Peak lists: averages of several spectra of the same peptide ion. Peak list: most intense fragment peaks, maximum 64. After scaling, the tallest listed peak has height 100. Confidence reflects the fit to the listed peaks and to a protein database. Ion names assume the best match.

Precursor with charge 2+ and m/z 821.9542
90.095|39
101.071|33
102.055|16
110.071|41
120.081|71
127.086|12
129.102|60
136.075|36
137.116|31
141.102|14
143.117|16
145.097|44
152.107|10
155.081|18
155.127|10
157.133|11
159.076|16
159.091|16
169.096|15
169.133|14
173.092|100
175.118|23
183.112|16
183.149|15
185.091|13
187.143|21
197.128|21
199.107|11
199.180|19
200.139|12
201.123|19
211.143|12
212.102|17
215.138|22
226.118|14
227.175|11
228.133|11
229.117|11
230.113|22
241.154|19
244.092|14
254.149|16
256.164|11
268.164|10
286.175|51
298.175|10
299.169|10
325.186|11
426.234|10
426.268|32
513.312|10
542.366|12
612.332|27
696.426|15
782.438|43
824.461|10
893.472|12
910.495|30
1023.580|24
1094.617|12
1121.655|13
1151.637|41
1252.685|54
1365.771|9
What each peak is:
- 102.06: Imm-E
- 145.10: a2
- 155.08: b2-18
- 159.08: y1-17
- 173.09: b2
- 228.13: GIG internal
- 230.11: y2-17
- 244.09: GEG internal
- 268.16: b3-18
- 286.18: b3
- 910.50: b10-17
- 1023.58: b11-17
Ranked matches:
1. TALITGALQ[Deamidated]GIGEGIAR[Deamidated] | 60%
2. none of these | 40%

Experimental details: Sample origin: Escherichia coli. Fragmentation: HCD.